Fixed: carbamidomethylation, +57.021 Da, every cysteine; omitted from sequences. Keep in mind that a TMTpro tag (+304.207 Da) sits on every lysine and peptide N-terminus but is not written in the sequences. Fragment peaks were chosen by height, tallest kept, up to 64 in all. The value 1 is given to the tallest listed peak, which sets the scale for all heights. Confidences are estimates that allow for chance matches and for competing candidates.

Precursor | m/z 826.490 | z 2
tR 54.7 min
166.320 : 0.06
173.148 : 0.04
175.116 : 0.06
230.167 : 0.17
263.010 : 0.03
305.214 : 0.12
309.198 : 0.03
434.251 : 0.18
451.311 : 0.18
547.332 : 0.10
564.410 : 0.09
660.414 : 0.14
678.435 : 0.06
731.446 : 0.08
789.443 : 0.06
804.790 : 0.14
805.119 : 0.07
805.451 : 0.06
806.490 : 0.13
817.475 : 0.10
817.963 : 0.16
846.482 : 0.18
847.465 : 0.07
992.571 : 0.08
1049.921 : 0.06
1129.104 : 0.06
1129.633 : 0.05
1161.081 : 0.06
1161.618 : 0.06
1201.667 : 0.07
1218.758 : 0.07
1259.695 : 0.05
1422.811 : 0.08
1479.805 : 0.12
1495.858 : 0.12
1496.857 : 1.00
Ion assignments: 451.311 is y1 +K, 564.410 is y2 +L, 678.435 is y3 +N, 806.490 is y4 +Q, 992.571 is y6 +AD, 1218.758 is y8 +LL, 434.251 is b1 +E, 547.332 is b2 +L, 660.414 is b3 +L, 731.446 is b4 +A, 846.482 is b5 +D, 1201.667 is b8 +QNL, 817.475 is parent-H2O^2+, 817.963 is parent-NH3^2+
Peptide candidates:
1. ELLADQNLK, 99%
Modified residues: only the fixed ones | Chemical formula: C61[13C]14H128N14[15N]4O22 | Monoisotopic mass: 1650.9802 Da | Explained intensity: 39% | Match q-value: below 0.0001 | Measured neutral mass: 1650.965 Da | Order not fixed by the main ion series: none

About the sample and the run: The study covers Homo sapiens and Bos taurus. The sample: strain: Expi293; material: cell line tryptic peptides; treatment: Tris quench. Proteolysis: trypsin. The fragmentation method was HCD, and the measurements were made on Orbitrap Ascend.